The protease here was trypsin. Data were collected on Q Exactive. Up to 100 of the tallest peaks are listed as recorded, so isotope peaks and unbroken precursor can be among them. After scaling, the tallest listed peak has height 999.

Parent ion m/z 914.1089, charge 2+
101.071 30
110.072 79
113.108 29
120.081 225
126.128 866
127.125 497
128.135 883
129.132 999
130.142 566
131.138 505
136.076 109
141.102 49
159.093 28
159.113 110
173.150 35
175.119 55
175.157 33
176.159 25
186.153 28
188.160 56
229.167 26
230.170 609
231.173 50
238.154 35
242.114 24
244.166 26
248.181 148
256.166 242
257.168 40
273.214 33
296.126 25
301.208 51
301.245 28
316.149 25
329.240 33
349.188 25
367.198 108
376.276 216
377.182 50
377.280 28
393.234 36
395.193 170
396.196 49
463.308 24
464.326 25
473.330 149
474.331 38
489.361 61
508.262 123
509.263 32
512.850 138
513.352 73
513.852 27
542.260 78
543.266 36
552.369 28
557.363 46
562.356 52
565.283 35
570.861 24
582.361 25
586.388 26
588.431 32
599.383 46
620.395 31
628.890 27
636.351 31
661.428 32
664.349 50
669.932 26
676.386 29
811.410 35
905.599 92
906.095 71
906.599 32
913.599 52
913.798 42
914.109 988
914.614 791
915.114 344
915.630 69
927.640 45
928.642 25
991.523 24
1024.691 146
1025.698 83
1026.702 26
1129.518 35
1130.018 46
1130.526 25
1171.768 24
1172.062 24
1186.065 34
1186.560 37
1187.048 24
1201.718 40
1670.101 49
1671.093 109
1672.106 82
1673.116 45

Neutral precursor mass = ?
That works out to 1826.203 Da: (m/z − 1.00728) × 2.

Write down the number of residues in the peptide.
It contains 12 residues.

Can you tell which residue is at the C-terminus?
Lysine, symbol K.

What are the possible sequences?
(tmt)-VNRPFLIAVVLK(tmt)
Estimated confidence: highly likely, 90%

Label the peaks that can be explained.
imm(F) (120.08); reporter (126.13); reporter (127.13); reporter (128.14); reporter (129.13); reporter (130.14); reporter (131.14); whole tag (230.17); whole tag iso1 (231.17); a1 (301.25); b1 (329.24); y1 (376.28); y1 iso1 (377.28); y2 (489.36); b8^2+ (570.86); b3-17 (582.36); y3 (588.43); b3 (599.38); b9^2+ (620.40); b10^2+ (669.93); precursor-17^2+ (905.60); precursor-17^2+ iso1 (906.10); precursor-17^2+ iso2 (906.60); precursor^2+ (914.11); precursor^2+ iso1 (914.61); precursor^2+ iso2 (915.11)

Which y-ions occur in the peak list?
y1, y2 and y3.

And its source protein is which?
Serpin A3-2 (SERPINA3-2, A2I7M9), residues 383 to 394; number of other genes with the same peptide: 4.

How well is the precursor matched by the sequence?
From the calculated m/z, 914.1029, an error of +6.6 ppm follows.

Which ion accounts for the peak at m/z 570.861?
The ion at m/z 570.861 is b8^2+, corresponding to the first 8 residues (VNRPFLIA), charge 2+.